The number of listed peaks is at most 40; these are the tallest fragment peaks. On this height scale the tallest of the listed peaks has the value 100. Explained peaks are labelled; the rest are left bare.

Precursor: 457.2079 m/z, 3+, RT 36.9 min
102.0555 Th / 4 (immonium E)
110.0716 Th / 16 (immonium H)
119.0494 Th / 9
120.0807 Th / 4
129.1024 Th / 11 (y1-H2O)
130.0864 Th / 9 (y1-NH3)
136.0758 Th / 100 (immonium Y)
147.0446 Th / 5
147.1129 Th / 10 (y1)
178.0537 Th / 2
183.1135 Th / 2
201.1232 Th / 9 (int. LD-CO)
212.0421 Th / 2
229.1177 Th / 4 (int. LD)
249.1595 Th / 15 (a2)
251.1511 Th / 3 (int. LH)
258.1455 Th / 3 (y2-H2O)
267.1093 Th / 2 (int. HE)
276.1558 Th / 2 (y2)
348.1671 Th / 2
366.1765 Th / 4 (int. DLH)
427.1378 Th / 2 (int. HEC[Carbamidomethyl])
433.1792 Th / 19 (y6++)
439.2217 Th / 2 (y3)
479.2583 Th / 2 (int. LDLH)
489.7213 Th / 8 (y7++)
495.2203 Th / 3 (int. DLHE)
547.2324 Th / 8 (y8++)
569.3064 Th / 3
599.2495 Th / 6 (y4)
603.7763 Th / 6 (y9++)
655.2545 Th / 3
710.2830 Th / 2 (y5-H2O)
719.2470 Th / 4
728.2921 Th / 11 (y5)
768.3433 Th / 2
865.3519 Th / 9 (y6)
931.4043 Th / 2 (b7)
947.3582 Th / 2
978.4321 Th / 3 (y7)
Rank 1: YLDLHEC[Carbamidomethyl]YEK
Estimated confidence: 0.99
Calculated mass: 1368.6020 Da
Error: -0.1 ppm
Residues the ladder does not order: none

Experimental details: Enzymatic digestion was performed using trypsin. How were the spectra acquired? On Q Exactive, using HCD.